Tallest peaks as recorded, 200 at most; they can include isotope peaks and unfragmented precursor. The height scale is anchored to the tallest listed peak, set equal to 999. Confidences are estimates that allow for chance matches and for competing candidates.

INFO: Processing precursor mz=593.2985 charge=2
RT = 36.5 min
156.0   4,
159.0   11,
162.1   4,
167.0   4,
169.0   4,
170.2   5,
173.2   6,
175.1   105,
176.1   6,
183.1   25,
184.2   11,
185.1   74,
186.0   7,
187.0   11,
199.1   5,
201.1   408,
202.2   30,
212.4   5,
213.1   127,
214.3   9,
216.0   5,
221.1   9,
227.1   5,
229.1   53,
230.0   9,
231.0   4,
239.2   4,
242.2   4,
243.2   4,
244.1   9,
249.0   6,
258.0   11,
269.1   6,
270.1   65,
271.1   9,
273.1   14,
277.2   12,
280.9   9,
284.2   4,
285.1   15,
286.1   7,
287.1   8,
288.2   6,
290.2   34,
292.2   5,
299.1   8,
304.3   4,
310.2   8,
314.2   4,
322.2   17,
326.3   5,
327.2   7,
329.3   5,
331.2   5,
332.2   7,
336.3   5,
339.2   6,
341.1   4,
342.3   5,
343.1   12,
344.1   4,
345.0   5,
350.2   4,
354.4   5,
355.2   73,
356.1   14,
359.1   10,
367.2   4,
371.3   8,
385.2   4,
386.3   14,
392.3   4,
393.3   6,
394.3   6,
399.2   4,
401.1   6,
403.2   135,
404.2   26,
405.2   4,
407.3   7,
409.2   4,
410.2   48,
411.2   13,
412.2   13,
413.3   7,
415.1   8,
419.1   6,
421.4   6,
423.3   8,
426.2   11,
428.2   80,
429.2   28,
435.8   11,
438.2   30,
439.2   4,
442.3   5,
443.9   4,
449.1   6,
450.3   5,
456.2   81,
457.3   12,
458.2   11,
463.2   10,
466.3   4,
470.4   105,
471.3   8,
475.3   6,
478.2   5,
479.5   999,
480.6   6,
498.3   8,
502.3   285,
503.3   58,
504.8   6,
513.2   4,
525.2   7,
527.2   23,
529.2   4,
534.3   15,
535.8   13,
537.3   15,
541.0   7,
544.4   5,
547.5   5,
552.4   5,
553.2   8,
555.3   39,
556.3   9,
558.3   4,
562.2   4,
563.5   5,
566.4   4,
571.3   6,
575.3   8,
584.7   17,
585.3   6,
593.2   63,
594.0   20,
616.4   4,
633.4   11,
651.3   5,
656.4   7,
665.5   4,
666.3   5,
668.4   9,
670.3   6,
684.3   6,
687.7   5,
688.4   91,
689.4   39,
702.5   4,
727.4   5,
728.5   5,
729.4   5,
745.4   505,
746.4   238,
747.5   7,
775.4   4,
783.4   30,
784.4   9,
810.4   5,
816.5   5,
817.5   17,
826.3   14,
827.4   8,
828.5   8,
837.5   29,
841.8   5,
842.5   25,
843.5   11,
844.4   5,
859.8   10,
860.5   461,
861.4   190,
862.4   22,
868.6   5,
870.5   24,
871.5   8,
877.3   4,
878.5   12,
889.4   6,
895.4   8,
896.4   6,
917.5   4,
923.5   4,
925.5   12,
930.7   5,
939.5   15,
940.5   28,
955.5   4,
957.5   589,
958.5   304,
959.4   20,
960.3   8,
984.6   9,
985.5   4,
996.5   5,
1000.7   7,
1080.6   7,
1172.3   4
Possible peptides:
1) DLPDGWVIDR, probability 99%
Precursor mass error: -0.1 ppm
Cleavages seen: 8 of 9
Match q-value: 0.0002
Measured neutral mass: 1184.582 Da
Order taken from the database: D1-L2
Fragment annotation: 175.1 is y(1), 290.2 is y(2), 403.2 is y(3), 502.3 is y(4), 688.4 is y(5), 745.4 is y(6), 860.5 is y(7), 957.5 is y(8), 479.5 is y(8)²⁺, 229.1 is b(2), 783.4 is b(7), 842.5 is y(7)-H2O, 940.5 is y(8)-NH3, 470.4 is y(8)-H2O²⁺, 201.1 is a(2), 404.2 is y(3) isotope, 503.3 is y(4) isotope, 689.4 is y(5) isotope, 746.4 is y(6) isotope, 784.4 is b(7) isotope, 843.5 is y(7)-H2O isotope, 861.4 is y(7) isotope, 958.5 is y(8) isotope

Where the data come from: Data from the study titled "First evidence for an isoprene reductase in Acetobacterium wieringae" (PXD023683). Cleaved with trypsin. Acquisition details: instrument Orbitrap Fusion Lumos, fragmentation HCD. Fragment masses are of low resolution, good to about 0.5 m/z.